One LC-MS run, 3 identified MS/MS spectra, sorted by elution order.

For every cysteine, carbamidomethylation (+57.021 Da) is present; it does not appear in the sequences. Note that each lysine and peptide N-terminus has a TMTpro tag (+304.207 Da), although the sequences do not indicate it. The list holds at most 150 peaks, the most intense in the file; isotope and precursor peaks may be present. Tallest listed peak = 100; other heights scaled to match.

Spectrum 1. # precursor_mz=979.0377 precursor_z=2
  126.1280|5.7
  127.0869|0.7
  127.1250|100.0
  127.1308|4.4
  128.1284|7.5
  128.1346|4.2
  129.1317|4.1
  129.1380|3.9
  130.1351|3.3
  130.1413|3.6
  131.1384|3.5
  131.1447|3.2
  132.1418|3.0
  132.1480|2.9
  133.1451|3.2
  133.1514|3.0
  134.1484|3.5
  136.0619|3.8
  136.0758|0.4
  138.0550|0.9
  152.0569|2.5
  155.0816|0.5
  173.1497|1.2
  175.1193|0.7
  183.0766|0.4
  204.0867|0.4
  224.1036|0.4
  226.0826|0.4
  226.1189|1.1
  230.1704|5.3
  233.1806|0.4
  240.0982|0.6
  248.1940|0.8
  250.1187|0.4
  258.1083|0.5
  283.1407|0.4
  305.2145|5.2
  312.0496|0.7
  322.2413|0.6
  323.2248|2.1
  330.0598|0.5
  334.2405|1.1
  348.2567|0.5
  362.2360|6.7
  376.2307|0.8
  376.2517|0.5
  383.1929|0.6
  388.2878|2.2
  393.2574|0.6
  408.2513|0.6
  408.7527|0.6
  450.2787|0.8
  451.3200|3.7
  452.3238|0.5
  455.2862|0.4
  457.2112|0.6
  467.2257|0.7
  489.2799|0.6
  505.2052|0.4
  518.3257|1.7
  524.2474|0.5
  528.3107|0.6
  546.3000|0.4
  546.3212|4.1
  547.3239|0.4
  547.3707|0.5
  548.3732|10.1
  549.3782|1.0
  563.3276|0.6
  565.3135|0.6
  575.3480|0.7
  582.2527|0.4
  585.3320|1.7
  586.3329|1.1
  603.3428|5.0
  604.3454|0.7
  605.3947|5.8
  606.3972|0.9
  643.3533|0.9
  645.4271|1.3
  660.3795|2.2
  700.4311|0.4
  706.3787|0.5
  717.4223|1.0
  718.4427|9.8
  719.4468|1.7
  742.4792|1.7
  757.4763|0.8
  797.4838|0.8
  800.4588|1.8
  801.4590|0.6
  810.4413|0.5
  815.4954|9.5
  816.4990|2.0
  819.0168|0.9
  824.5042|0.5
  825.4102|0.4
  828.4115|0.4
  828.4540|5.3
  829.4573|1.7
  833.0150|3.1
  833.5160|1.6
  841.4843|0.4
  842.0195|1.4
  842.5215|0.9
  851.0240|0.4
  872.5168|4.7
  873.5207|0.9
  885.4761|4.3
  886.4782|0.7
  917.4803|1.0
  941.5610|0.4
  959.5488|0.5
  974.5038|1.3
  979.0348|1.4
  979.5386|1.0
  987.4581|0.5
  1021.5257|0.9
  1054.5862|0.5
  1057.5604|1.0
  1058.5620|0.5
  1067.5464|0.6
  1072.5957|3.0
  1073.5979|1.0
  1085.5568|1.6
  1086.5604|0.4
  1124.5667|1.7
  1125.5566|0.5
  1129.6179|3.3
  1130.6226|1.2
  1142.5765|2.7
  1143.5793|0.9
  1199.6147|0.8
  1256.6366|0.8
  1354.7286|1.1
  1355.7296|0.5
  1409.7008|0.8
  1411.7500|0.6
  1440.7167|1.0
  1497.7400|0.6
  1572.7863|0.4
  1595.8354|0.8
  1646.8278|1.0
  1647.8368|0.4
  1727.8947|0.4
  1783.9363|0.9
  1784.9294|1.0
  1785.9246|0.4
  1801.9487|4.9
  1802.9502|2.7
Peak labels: 451.3200 is y1 | 548.3732 is y2 | 605.3947 is y3 | 718.4427 is y4 | 815.4954 is y5 | 872.5168 is y6 | 959.5488 is y7 | 1072.5957 is y8 | 1129.6179 is y9 | 565.3135 is y9(2+) | 1354.7286 is y11 | 1411.7500 is y12 | 706.3787 is y12(2+) | 1595.8354 is y14 | 362.2360 is b1 | 546.3212 is b3 | 603.3428 is b4 | 828.4540 is b6 | 885.4761 is b7 | 1085.5568 is b9 | 1142.5765 is b10 | 1409.7008 is b13 | 700.4311 is y4-H2O | 1054.5862 is y8-H2O | 528.3107 is b3-H2O | 585.3320 is b4-H2O | 810.4413 is b6-H2O | 1067.5464 is b9-H2O | 1124.5667 is b10-H2O | 334.2405 is a1 | 518.3257 is a3 | 575.3480 is a4 | 800.4588 is a6 | 1057.5604 is a9 | 979.0348 is precursor(2+) | 127.0869 is int(GP-CO) | 155.0816 is int(GP) | 226.1189 is int(PQ) | 240.0982 is int(GP[Oxidation]S-H2O) | 258.1083 is int(GP[Oxidation]S) | 283.1407 is int(GPQ) | 467.2257 is int(PSGPQ) | 524.2474 is int(PSGPQG) | 305.2145 is whole tag | 126.1280 is reporter ion | 127.1250 is reporter ion | 127.1308 is reporter ion | 128.1284 is reporter ion | 128.1346 is reporter ion | 129.1317 is reporter ion | 129.1380 is reporter ion | 130.1351 is reporter ion | 130.1413 is reporter ion | 131.1384 is reporter ion | 131.1447 is reporter ion | 132.1418 is reporter ion | 132.1480 is reporter ion | 133.1451 is reporter ion | 133.1514 is reporter ion | 134.1484 is reporter ion | 452.3238 is y1+i | 547.3239 is b3+i | 549.3782 is y2+i | 586.3329 is b4-H2O+i | 604.3454 is b4+i | 606.3972 is y3+i | 719.4468 is y4+i | 801.4590 is a6+i | 816.4990 is y5+i | 829.4573 is b6+i | 873.5207 is y6+i | 886.4782 is b7+i | 979.5386 is precursor(2+)+i | 1058.5620 is a9+i | 1073.5979 is y8+i | 1086.5604 is b9+i | 1130.6226 is y9+i | 1143.5793 is b10+i | 1355.7296 is y11+i
Best hit: GPSGPQGP[Oxidation]SGPP[Oxidation]GPK (confidence 0.90)
Modifications: oxidation on P8 and oxidation on P12 | Intensity explained: 80% | Taxon: Mus musculus | Neutral mass: 1956.061 Da

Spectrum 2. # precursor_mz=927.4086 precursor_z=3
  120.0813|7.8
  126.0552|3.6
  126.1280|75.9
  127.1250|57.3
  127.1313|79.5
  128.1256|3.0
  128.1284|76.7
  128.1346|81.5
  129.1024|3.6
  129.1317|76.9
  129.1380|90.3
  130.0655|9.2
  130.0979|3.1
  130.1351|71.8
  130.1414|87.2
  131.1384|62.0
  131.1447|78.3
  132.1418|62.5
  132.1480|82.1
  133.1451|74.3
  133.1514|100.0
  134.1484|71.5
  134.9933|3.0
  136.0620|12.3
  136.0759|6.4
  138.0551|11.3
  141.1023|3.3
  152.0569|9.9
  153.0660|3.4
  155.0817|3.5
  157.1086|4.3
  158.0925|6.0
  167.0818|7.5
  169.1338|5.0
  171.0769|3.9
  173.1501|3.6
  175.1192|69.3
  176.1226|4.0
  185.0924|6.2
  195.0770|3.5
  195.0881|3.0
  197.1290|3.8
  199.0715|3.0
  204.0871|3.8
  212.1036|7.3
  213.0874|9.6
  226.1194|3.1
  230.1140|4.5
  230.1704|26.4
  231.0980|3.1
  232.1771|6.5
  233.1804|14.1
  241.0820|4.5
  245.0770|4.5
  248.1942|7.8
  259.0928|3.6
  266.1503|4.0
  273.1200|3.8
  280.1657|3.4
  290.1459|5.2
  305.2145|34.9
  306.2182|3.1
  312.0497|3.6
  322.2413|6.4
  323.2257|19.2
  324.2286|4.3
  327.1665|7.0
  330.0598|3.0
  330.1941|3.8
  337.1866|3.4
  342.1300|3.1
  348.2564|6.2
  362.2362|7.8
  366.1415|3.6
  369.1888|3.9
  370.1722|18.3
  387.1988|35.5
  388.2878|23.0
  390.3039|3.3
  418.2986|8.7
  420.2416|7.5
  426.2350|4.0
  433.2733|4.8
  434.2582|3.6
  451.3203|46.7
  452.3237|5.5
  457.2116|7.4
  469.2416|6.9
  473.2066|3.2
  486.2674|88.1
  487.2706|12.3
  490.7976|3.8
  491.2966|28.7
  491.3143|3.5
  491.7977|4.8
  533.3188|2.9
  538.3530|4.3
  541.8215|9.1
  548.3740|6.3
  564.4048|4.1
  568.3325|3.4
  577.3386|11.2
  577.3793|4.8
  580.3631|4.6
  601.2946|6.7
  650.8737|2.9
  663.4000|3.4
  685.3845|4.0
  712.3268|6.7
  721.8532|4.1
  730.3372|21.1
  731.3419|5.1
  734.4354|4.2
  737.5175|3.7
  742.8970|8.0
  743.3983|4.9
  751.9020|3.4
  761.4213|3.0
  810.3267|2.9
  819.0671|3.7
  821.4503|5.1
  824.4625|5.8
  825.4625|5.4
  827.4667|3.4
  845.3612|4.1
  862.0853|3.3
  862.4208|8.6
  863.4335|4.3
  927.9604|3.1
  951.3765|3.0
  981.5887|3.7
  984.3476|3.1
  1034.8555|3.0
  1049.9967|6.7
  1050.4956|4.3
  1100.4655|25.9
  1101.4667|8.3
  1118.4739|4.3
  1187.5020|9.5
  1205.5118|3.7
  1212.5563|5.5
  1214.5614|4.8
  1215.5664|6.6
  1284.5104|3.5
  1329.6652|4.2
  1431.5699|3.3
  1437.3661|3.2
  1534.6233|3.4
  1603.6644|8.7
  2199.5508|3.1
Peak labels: 175.1192 is y1 | 290.1459 is y2 | 387.1988 is y3 | 486.2674 is y4 | 601.2946 is y5 | 730.3372 is y6 | 845.3612 is y7 | 1118.4739 is y9 | 737.5175 is b1 | 981.5887 is b3 | 491.2966 is b3(2+) | 157.1086 is y1-H2O | 158.0925 is y1-NH3 | 273.1200 is y2-NH3 | 369.1888 is y3-H2O | 370.1722 is y3-NH3 | 469.2416 is y4-NH3 | 712.3268 is y6-H2O | 1100.4655 is y9-H2O | 568.3325 is b5-H3PO4(2+) | 120.0813 is F immonium | 305.2145 is whole tag | 126.1280 is reporter ion | 127.1250 is reporter ion | 127.1313 is reporter ion | 128.1256 is reporter ion | 128.1284 is reporter ion | 128.1346 is reporter ion | 129.1317 is reporter ion | 129.1380 is reporter ion | 130.1351 is reporter ion | 130.1414 is reporter ion | 131.1384 is reporter ion | 131.1447 is reporter ion | 132.1418 is reporter ion | 132.1480 is reporter ion | 133.1451 is reporter ion | 133.1514 is reporter ion | 134.1484 is reporter ion | 176.1226 is y1+i | 306.2182 is whole tag+i | 487.2706 is y4+i | 491.7977 is b3(2+)+i | 731.3419 is y6+i | 1101.4667 is y9-H2O+i
Best hit: KEN[Deamidated]T[Phospho]AFS[Phospho]DWSDEDVPDR (confidence 0.90)
Modifications: deamidation on N3, phosphorylation on T4 and phosphorylation on S7 | Intensity explained: 73% | Taxon: Mus musculus | Neutral mass: 2779.204 Da

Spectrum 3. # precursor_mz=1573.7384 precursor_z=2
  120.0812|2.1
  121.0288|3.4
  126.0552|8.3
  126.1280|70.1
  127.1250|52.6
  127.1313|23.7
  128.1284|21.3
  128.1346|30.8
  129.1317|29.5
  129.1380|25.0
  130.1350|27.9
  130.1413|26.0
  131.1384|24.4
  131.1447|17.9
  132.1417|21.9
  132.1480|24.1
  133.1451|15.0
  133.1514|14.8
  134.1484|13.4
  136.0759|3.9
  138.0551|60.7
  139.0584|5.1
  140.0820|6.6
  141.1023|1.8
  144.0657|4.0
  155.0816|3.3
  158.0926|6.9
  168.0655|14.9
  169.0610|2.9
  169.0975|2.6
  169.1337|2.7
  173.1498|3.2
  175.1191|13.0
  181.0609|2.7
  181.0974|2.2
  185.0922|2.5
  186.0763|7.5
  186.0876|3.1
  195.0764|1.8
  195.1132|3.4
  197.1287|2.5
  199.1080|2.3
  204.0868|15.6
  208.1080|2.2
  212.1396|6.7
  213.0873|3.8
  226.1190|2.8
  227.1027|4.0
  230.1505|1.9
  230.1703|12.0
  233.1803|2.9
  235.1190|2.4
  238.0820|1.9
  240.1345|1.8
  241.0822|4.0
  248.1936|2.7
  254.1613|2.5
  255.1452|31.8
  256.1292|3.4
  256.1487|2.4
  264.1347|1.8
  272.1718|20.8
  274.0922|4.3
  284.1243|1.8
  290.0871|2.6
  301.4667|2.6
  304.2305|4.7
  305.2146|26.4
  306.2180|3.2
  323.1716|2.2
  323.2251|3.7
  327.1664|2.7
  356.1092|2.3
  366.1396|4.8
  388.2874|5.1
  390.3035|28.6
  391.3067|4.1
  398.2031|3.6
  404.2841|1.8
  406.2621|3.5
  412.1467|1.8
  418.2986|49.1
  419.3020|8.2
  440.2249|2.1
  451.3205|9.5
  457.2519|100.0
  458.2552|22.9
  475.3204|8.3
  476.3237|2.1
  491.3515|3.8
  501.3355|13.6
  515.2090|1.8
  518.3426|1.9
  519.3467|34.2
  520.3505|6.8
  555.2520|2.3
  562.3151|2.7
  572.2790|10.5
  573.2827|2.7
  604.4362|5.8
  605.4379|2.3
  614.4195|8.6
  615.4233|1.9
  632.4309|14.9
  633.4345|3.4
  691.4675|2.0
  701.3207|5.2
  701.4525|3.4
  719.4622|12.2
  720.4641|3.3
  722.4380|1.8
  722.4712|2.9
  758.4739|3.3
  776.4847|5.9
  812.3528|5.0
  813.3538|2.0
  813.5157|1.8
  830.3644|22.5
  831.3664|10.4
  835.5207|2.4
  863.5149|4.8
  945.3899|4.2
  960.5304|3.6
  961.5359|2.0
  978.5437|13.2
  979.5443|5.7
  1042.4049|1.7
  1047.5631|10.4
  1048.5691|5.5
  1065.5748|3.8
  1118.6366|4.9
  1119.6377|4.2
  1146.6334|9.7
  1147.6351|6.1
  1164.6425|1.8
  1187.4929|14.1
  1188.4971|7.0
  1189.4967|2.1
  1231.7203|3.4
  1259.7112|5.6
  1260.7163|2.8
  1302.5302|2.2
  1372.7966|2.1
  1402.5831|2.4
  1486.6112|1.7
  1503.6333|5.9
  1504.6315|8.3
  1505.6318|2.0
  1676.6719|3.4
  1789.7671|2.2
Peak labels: 175.1191 is y1 | 272.1718 is y2 | 457.2519 is y4 | 572.2790 is y5 | 701.3207 is y6 | 830.3644 is y7 | 945.3899 is y8 | 1187.4929 is y11 | 1402.5831 is y13 | 1503.6333 is y14 | 418.2986 is b1 | 519.3467 is b2 | 632.4309 is b3 | 719.4622 is b4 | 776.4847 is b5 | 863.5149 is b6 | 978.5437 is b7 | 158.0926 is y1-NH3 | 254.1613 is y2-H2O | 255.1452 is y2-NH3 | 440.2249 is y4-NH3 | 555.2520 is y5-NH3 | 812.3528 is y7-H2O | 1042.4049 is y9-NH3 | 1486.6112 is y14-NH3 | 501.3355 is b2-H2O | 614.4195 is b3-H2O | 701.4525 is b4-H2O | 758.4739 is b5-H2O | 960.5304 is b7-H2O | 1047.5631 is b8-H3PO4 | 1146.6334 is b9-H3PO4 | 1259.7112 is b10-H3PO4 | 1372.7966 is b11-H3PO4 | 390.3035 is a1 | 491.3515 is a2 | 604.4362 is a3 | 691.4675 is a4 | 835.5207 is a6 | 186.0876 is int(AN) | 226.1190 is int(QP) | 305.2146 is whole tag | 126.1280 is reporter ion | 127.1250 is reporter ion | 127.1313 is reporter ion | 128.1284 is reporter ion | 128.1346 is reporter ion | 129.1317 is reporter ion | 129.1380 is reporter ion | 130.1350 is reporter ion | 130.1413 is reporter ion | 131.1384 is reporter ion | 131.1447 is reporter ion | 132.1417 is reporter ion | 132.1480 is reporter ion | 133.1451 is reporter ion | 133.1514 is reporter ion | 134.1484 is reporter ion | 256.1487 is y2-NH3+i | 306.2180 is whole tag+i | 391.3067 is a1+i | 419.3020 is b1+i | 458.2552 is y4+i | 520.3505 is b2+i | 573.2827 is y5+i | 605.4379 is a3+i | 615.4233 is b3-H2O+i | 633.4345 is b3+i | 720.4641 is b4+i | 813.3538 is y7-H2O+i | 831.3664 is y7+i | 961.5359 is b7-H2O+i | 979.5443 is b7+i | 1048.5691 is b8-H3PO4+i | 1147.6351 is b9-H3PO4+i | 1188.4971 is y11+i | 1189.4967 is y11+2i | 1260.7163 is b10-H3PO4+i | 1504.6315 is y14+i | 1505.6318 is y14+2i
Best hit: LTLSGSDS[Phospho]VILGDTTNGANDEEDGQPR via the M+1 peak (confidence 0.99)
Modifications: phosphorylation on S8 | Intensity explained: 77% | Taxon: Mus musculus | Neutral mass: 3145.462 Da (M+1 peak)

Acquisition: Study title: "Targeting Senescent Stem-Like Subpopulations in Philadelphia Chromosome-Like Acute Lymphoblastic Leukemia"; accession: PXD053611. In terms of species, the sample is from Mus musculus. Sample details: run type: fraction series; material: leukemia cells from xenograft; health: CRLF2-rearranged Ph-like B-cell acute lymphoblastic leukemia; treatment: ruxolitinib in vivo; extract: TiO2 phosphopeptide enrichment; mixed channels: ruxolitinib 0, 3, 7, 28, 56 days in two xenograft models; fraction: 17. Proteolysis: trypsin. Instrument and fragmentation method: Q Exactive HF, HCD.